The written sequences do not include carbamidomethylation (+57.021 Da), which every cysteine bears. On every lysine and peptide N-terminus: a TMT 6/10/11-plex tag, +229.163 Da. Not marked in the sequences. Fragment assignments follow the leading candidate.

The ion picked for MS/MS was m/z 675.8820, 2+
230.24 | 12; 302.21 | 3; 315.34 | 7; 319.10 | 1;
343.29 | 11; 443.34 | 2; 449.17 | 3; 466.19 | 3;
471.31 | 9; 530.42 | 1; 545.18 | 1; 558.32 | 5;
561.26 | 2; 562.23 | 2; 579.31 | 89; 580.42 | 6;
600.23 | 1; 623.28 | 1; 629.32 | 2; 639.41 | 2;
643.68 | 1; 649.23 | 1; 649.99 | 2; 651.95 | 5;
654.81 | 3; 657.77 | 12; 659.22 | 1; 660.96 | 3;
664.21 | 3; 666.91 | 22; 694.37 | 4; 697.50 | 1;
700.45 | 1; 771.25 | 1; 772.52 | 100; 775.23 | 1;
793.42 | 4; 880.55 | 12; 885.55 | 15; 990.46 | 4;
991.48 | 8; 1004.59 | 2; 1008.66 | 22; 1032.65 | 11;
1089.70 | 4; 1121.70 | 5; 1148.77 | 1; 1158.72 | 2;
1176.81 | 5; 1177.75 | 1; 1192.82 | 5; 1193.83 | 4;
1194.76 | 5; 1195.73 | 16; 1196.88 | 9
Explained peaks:
* 772.52 = b5
* 579.31 = y5
* 666.91 = prec-H2O²⁺
* 1008.66 = y9
* 885.55 = b6
* 880.55 = y8
* 343.29 = b1
* 1032.65 = b7
* 471.31 = b2
* 991.48 = y9-NH3
* 315.34 = a1
* 580.42 = y5 13C
* 558.32 = b3
* 1176.81 = b9
* 1089.70 = b8
* 694.37 = y6
* 990.46 = y9-H2O
* 793.42 = y7
* 466.19 = y4
* 449.17 = y4-NH3
* 302.21 = y3-NH3
* 562.23 = y5-NH3
* 561.26 = y5-H2O
* 1177.75 = b9 13C
Suggested sequence: IQSVDLFGSR, probability 0.99
Mods: only the fixed ones
Calculated monoisotopic mass: 1349.7506 Da
Precursor mass error: -0.9 ppm
Bonds covered: 9 of 9
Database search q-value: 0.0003
Organism: Paratrimastix pyriformis
Neutral mass: 1349.749 Da
Residues whose order the peaks leave open: none

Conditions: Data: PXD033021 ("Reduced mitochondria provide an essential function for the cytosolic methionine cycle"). The sample was obtained from Paratrimastix pyriformis. Conditions of this sample: material: cells; tmt channels: differential centrifugation subcellular fractions (LOPIT). The sample was digested using trypsin. Acquisition details: instrument Orbitrap Fusion, fragmentation CID. Fragments were measured at unit resolution, so match them within 0.5 m/z.